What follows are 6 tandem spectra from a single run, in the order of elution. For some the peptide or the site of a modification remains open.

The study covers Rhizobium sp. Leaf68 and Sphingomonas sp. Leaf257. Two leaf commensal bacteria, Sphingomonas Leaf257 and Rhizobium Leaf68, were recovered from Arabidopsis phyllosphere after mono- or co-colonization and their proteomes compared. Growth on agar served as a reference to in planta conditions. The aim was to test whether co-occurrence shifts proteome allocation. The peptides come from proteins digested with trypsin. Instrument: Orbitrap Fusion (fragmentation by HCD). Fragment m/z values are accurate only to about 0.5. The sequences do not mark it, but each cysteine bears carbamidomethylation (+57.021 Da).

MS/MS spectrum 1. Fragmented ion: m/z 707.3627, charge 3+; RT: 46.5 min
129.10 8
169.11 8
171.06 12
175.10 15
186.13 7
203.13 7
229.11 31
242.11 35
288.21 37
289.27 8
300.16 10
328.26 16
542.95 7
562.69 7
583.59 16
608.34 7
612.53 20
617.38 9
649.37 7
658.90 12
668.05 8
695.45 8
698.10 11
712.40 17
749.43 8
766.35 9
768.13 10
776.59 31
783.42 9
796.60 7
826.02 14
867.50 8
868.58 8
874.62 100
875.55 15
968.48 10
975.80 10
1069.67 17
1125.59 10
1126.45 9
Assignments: none
Candidate: no confident match

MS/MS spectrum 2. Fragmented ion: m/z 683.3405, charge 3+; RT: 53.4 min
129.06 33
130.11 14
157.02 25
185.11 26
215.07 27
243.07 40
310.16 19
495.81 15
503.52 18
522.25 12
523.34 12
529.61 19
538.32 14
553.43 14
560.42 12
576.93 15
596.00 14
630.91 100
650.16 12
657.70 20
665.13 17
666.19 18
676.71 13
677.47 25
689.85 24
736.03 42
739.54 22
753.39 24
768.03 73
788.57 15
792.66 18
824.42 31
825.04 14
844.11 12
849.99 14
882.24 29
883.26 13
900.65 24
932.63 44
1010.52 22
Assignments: none
Candidate: no confident match

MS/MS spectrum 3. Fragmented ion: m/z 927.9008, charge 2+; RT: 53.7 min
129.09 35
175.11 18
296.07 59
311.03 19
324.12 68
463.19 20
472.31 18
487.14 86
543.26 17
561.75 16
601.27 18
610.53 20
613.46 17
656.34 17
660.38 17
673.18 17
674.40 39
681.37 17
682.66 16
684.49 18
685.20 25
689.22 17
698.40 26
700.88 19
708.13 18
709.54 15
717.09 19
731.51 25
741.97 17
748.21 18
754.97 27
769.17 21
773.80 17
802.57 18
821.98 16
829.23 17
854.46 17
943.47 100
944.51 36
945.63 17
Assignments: 943.47 y8, 487.14 b3, 324.12 b2, 296.07 a2, 674.40 y5, 944.51 y8 iso1, 472.31 y8++, 175.11 y1, 656.34 y5-H2O
Candidate: CYYFYDPATPCNKR [fairly high, 85%] or anything else [very low, 15%]
Error: +0.3 ppm
Matched intensity: 43%
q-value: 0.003

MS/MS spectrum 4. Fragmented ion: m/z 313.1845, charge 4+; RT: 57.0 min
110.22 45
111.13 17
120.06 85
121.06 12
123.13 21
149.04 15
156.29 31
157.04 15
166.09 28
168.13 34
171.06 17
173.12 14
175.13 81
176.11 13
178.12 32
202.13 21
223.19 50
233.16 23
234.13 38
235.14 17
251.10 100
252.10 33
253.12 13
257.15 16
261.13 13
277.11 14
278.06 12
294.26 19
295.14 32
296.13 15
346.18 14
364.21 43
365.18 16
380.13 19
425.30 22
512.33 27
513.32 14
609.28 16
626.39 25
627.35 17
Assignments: 120.06 F immonium, 175.13 y1, 110.22 H immonium, 364.21 b3, 512.33 y4, 626.39 y5, 425.30 y3
Candidate: LLHLFNSLHR [fairly high, 85%] or anything else [very low, 15%]
Error: -0.2 ppm
Matched intensity: 30%
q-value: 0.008

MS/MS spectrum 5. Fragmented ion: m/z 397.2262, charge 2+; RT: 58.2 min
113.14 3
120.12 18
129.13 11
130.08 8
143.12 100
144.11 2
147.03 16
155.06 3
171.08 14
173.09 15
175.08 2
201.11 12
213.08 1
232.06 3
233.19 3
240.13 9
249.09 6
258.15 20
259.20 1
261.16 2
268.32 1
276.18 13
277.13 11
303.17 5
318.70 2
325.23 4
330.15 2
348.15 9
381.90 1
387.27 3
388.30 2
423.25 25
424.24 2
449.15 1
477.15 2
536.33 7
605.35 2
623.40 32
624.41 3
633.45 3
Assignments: 143.12 a2, 623.40 y5, 423.25 y3, 258.15 b3, 120.12 F immonium, 147.03 y1, 171.08 b2, 276.18 y2, 129.13 y1-H2O, 240.13 b3-H2O, 536.33 y4, 624.41 y5 iso1, 424.24 y3 iso1, 605.35 y5-H2O
Candidate: GLSLFEK [fairly high, 85%] or anything else [very low, 15%]
Error: -0.4 ppm
Matched intensity: 72%
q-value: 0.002

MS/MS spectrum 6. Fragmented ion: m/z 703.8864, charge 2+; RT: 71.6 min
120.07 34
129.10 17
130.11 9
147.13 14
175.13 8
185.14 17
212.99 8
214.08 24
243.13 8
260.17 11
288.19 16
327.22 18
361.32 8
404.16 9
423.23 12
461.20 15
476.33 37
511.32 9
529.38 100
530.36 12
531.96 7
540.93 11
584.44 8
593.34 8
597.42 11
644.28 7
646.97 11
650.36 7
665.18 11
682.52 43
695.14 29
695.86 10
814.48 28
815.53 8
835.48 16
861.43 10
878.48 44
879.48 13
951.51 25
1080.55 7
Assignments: none
Candidate: unassigned